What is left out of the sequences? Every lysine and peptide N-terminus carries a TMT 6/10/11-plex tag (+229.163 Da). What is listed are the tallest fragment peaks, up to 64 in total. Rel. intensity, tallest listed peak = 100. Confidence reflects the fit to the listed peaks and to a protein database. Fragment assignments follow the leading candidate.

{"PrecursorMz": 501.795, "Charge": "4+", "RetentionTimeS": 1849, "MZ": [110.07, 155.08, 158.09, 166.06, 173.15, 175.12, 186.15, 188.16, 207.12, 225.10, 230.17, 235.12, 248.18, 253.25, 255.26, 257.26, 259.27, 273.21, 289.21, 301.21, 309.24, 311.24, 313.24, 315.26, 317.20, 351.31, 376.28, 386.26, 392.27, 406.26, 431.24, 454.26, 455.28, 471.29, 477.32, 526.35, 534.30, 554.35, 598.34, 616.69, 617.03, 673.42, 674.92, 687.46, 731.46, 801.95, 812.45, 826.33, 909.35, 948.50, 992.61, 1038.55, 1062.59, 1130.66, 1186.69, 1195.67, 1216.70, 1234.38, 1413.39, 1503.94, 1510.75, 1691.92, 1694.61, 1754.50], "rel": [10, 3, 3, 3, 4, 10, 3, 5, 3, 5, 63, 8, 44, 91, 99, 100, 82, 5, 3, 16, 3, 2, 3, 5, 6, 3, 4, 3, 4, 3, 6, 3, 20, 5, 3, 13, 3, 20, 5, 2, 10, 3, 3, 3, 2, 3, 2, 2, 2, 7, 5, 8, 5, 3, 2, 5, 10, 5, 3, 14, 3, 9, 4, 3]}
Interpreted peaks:
230.17  cleaved tag
554.35  b4
455.28  b3
301.21  b1
526.35  a4
1216.70  y8
175.12  y1
110.07  immonium H
273.21  a1
992.61  y6
158.09  y1-NH3
534.30  y4
Leading candidate: APGVPHSHTKPYVR
Confidence in the match: 90%
PTMs: only the fixed ones; Calculated mass: 2003.1471 Da; Explained intensity: 23%; Bond coverage: 7 of 13; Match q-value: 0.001; Order taken from the database: P2-G3, P5-H6, S7-H8, T9-K10, P11-V13

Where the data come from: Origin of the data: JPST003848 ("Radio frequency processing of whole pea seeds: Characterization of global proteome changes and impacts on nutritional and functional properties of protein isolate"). The sample was obtained from Lathyrus oleraceus subsp. oleraceus. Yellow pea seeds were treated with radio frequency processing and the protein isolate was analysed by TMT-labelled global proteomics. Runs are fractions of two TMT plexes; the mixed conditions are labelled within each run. Conditions of this sample: material: seed protein isolate. Cleavage enzyme: trypsin. The instrument used was Q Exactive.